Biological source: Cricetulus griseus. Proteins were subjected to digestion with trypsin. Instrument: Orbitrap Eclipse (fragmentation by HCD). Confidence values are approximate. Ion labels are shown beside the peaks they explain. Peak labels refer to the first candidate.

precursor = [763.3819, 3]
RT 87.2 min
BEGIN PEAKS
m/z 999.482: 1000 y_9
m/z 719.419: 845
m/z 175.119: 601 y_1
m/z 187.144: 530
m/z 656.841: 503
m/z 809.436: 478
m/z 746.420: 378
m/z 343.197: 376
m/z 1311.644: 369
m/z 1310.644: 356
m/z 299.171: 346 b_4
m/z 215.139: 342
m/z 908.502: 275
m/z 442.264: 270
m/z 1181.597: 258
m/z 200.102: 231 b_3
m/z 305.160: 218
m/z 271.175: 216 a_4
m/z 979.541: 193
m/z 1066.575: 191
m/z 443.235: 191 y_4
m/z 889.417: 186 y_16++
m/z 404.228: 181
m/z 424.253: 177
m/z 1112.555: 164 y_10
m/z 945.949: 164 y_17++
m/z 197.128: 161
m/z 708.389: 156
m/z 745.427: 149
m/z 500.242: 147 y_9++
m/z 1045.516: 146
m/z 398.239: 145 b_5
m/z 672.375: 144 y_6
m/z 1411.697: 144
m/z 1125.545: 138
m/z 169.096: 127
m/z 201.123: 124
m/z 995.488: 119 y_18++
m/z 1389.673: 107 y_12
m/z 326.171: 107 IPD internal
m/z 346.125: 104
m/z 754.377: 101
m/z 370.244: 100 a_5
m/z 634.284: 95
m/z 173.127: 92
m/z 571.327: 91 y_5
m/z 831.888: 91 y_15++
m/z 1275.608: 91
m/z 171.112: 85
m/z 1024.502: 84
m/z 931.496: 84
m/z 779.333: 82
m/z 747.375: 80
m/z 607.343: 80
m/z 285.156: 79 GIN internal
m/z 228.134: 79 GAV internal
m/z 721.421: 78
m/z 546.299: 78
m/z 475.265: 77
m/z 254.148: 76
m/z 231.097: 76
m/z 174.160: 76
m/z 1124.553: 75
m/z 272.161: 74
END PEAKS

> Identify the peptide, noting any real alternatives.
AGAVVIDCGINYIPDDTKPNGR
Reliability: 0.99